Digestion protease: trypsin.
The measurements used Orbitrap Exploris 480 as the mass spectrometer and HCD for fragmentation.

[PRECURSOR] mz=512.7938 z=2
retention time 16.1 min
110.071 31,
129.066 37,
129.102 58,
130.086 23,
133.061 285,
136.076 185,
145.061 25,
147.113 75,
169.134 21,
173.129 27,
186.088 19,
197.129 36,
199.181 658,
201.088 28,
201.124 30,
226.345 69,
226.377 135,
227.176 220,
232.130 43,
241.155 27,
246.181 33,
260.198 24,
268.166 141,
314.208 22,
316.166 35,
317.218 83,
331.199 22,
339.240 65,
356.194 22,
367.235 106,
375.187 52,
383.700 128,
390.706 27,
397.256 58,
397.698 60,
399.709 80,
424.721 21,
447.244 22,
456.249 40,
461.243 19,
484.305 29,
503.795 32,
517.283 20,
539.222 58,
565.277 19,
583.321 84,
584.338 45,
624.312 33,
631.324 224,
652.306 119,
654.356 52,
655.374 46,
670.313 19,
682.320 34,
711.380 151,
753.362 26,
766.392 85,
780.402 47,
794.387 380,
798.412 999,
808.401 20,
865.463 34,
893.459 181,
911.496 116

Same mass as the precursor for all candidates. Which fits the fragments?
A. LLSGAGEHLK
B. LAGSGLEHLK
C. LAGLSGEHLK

Answer: A (LLSGAGEHLK).

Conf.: very high
Ions assigned: H immonium (110.071) | internal GA (129.066) | y1-H2O (129.102) | y1-NH3 (130.086) | internal SG (145.061) | y1 (147.113) | internal LS-CO (173.129) | internal GAG (186.088) | a2 (199.181) | internal LS (201.124) | b2 (227.176) | y2 (260.198) | b3 (314.208) | y7++ (356.194) | y8-H2O++ (390.706) | y3 (397.256) | y8++ (399.709) | y9-H2O++ (447.244) | y9++ (456.249) | y5 (583.321) | y6 (654.356) | y7 (711.380) | y8-H2O (780.402) | y8 (798.412) | y9 (911.496)